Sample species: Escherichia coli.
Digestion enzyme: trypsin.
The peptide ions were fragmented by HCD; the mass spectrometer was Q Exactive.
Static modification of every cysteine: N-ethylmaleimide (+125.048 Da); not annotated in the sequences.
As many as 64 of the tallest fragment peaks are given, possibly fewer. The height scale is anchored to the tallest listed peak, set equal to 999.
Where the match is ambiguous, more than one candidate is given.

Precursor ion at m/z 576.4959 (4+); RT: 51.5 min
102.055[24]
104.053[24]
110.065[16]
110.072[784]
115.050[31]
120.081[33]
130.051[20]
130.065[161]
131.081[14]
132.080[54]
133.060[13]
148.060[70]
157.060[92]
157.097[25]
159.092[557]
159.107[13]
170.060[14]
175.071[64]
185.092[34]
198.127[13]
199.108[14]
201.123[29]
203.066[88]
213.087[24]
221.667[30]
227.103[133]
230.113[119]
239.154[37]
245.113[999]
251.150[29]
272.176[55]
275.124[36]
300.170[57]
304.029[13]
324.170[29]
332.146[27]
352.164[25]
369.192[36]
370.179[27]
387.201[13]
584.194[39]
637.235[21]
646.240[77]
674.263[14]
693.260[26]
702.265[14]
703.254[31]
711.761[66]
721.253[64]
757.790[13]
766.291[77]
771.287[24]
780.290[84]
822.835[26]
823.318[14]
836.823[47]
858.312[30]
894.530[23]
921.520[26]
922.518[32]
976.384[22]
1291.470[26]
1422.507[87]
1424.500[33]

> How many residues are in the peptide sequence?
It contains 19 residues.

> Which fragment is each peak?
102.06 [immonium E]; 104.05 [immonium M]; 110.07 [immonium H]; 120.08 [immonium F]; 130.05 [y1-H2O]; 148.06 [y1]; 157.10 [int. SP-CO]; 159.09 [immonium W]; 175.07 [a2]; 185.09 [int. SP]; 201.12 [int. LS]; 203.07 [b2]; 227.10 [y2-H2O]; 245.11 [y2]; 251.15 [int. HL]; 272.18 [int. LW-CO]; 275.12 [int. HH]; 300.17 [int. LW]; 332.15 [y3]; 369.19 [int. WLS-H2O]; 387.20 [int. WLS]; 584.19 [b5]; 637.24 [b11-H2O++]; 646.24 [b11++]; 693.26 [a6]; 711.76 [b12++]; 721.25 [b6]; 771.29 [b13-H2O++]; 780.29 [b13++]; 836.82 [b14++]; 858.31 [b7]; 1291.47 [b11]; 1422.51 [b12]

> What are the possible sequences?
SDEDHHHGDFNMHLWLSPE 99%

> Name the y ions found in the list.
y1, y2 and y3.

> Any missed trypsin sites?
Count: 0.

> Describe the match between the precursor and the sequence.
Calculated m/z: 576.4947; error: +2.0 ppm.

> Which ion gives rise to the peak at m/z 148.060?
m/z 148.060 is labelled y1, which refers to the last residue (E), charge 1+.